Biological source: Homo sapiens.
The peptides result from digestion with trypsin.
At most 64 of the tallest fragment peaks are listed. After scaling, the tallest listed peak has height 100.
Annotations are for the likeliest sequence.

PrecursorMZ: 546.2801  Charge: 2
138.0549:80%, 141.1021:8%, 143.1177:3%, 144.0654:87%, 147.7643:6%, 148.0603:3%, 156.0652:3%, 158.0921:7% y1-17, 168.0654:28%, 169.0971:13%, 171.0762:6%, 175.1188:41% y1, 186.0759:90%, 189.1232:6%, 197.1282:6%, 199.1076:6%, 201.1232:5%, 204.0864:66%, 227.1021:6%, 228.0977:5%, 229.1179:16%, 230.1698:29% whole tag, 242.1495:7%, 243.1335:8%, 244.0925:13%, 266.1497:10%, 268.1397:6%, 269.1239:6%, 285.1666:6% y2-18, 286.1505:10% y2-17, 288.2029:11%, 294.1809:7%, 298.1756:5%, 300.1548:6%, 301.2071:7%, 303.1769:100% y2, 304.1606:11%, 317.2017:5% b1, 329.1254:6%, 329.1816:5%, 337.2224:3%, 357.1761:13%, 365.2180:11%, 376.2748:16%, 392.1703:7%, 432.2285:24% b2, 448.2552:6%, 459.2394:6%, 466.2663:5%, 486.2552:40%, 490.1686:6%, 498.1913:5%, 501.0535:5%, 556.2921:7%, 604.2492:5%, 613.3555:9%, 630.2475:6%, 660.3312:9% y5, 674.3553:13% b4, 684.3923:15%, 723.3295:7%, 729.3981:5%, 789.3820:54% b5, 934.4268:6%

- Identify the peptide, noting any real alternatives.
  (tmt)-SDLEDQR - strong, 95%

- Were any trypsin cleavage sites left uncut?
  The peptide contains none.

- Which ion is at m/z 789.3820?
  m/z 789.3820 represents b5, namely the first 5 residues (SDLED), charge 1+.